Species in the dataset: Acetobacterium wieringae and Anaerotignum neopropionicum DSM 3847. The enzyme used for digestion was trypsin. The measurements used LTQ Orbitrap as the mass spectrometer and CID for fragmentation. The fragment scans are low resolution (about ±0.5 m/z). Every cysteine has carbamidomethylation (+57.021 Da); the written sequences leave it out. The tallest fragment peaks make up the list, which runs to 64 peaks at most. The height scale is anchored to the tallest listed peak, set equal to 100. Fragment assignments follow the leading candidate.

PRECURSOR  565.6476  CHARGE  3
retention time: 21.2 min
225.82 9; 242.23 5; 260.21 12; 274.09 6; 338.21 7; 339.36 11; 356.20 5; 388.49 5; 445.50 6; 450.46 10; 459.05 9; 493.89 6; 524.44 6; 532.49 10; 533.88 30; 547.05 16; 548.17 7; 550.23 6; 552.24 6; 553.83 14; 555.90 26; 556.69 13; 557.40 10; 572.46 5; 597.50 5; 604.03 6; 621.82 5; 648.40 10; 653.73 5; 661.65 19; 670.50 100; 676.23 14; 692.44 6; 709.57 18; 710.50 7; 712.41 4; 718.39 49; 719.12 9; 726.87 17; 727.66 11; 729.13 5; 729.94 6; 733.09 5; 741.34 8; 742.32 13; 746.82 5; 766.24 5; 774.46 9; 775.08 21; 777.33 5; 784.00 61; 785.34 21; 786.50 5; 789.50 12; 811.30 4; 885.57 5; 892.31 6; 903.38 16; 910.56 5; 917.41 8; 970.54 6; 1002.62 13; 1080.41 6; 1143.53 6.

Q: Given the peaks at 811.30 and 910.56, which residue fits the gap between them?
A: Taking the difference yields 99.26, in agreement with valine (V), residue mass 99.07.

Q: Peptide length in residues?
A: The peptide is 15 residues long.

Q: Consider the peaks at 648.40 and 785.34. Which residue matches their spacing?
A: Between the peaks lies a gap of 136.94, matching histidine (H), for which the residue mass is 137.06.

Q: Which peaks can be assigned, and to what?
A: y_2 (260.21), y_5 (648.40), y_6 (785.34), y_10 (1143.53), y_10++ (572.46), y_11++ (621.82), y_12++ (670.50), y_13++ (726.87), y_14++ (784.00), b_3 (356.20), b_5 (552.24), b_8 (811.30), b_9 (910.56), b_13++ (718.39), y_2-H2O (242.23), b_3-H2O (338.21), b_7-H2O (692.44), b_13-H2O++ (709.57), b_14++ or y_14-H2O++ (775.08), y_6 M+1 (786.50)

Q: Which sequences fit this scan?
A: KNIPVGTTVHCVELK
Reliability: almost certain, 99%

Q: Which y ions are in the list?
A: y2, y5, y6, y10, y11, y12, y13 and y14.

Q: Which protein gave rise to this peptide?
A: Large ribosomal subunit protein uL2 (rplB, A0A1F2PKA0, Acetobacterium wieringae), residues 133 to 147.